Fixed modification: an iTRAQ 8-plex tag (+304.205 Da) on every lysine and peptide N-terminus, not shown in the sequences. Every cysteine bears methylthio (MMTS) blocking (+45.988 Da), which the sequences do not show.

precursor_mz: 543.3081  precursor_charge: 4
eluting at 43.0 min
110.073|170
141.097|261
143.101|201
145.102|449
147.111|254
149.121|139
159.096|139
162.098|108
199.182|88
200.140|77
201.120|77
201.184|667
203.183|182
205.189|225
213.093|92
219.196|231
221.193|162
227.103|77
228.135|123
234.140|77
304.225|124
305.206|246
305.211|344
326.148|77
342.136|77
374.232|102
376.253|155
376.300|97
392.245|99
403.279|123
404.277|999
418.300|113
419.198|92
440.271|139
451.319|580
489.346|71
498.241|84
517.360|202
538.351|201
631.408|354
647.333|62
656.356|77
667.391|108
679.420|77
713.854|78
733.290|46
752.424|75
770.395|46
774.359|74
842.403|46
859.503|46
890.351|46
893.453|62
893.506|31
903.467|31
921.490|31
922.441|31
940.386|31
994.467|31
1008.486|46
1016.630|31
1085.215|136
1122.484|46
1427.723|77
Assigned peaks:
y1 +K	451.32
y2 +S	538.35
y3 +E	667.39
y8²⁺	656.36
y9²⁺ +D	713.85
y10²⁺ +I	770.40
b1 +V	404.28
b2 +I	517.36
b3 +N	631.41
b5 +ID	859.50
b10²⁺	752.42
y8-H2O²⁺	647.33
intact tag	305.21
Rank 1: VINIDFRDPEESK, 90%
Modifications: only the fixed ones; Chemical formula: C82[13C]14H156N24[15N]2O30; Monoisotopic mass: 2169.1891 Da; Precursor mass error: +6.5 ppm; Matched intensity: 34%; Backbone bonds with an ion: 8 of 12; Protein's organism: Homo sapiens; Measured neutral mass: 2169.203 Da; Residues whose order the peaks leave open: F6-E10

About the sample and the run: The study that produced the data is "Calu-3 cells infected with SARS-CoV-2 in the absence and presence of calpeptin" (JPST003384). The sample originates from Homo sapiens. Sample details: strain: Calu-3; material: cells. Digestion: trypsin. Instrument | TripleTOF 5600.